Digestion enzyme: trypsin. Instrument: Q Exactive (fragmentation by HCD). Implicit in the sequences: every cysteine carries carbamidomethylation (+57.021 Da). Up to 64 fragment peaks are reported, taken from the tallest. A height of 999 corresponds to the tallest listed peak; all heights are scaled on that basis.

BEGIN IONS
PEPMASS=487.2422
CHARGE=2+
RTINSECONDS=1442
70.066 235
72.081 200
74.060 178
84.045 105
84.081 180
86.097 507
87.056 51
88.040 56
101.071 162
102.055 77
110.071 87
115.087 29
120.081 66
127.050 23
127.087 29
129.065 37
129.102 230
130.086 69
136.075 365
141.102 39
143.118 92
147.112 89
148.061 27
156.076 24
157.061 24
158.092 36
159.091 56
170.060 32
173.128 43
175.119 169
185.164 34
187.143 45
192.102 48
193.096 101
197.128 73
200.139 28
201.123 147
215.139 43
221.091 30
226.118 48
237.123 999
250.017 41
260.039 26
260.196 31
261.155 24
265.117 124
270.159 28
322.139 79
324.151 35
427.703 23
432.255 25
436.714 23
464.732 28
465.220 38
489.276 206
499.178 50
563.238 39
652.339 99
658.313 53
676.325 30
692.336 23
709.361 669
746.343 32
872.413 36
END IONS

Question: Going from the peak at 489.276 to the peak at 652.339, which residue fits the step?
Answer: Observed difference: 163.063. Matching residue: tyrosine (Y). Residue mass: 163.063.

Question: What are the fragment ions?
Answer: 72.081 -> imm. V, 74.060 -> a1, 136.075 -> imm. Y, 158.092 -> y1-NH3, 175.119 -> y1, 193.096 -> internal YG-CO, 221.091 -> internal YG, 237.123 -> a2, 265.117 -> b2, 322.139 -> b3, 432.255 -> y4, 436.714 -> y8++, 489.276 -> y5, 652.339 -> y6, 692.336 -> y7-NH3, 709.361 -> y7

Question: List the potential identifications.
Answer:
1) TYGYGSVAR: high, 99%